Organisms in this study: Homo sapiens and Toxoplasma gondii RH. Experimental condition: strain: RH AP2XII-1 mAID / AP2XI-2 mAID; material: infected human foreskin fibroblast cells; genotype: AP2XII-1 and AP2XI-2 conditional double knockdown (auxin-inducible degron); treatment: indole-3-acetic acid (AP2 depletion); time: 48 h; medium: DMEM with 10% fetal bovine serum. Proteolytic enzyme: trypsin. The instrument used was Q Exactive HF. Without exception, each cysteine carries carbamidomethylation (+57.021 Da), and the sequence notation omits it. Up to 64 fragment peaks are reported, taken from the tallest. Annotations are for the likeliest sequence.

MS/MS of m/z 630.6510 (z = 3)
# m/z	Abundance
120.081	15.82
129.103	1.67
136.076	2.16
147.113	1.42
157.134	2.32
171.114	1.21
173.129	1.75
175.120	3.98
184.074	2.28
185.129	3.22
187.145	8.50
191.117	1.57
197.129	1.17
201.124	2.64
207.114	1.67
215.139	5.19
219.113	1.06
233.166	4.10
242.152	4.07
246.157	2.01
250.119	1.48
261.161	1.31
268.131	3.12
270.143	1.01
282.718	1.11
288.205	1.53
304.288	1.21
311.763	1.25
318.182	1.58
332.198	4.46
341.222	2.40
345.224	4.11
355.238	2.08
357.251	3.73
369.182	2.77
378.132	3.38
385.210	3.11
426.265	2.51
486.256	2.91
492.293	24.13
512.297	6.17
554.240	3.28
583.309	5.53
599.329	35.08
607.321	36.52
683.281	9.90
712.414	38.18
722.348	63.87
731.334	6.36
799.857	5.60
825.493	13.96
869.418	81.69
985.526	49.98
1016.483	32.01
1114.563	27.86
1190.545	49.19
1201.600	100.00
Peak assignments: y1 at 175.120, y2 at 246.157, y3 at 345.224, y4 at 492.293, y5 at 607.321, y6 at 722.348, y7 at 869.418, y8 at 1016.483, y10 at 1190.545, b2 at 215.139, b2-H2O at 197.129, b6-H2O at 583.309, a2 at 187.145, int(VA) at 171.114, int(TV-CO) at 173.129, int(TV) at 201.124, int(FVA) at 318.182, int(FDD) at 378.132, int(PSTV) at 385.210, immonium F at 120.081
Potential peptides:
1) TLTPSTVSSFFDDFVAR (99%)
Molecular formula: C86H128N20O28
Calculated monoisotopic mass: 1888.9207 Da
Error: +5.5 ppm
Share of listed intensity explained: 49%
Cleavages seen: 10 of 16
Observed mass: 1888.931 Da
Apparently also in the isolation window: LAFLGALSECLLSSHLR [z=3] - b2 at 185.129, y2 at 288.205, b3 at 332.198, y4 at 512.297, y5 at 599.329, y6 at 712.414, y7 at 825.493, y8 at 985.526, y9 at 1114.563, y10 at 1201.600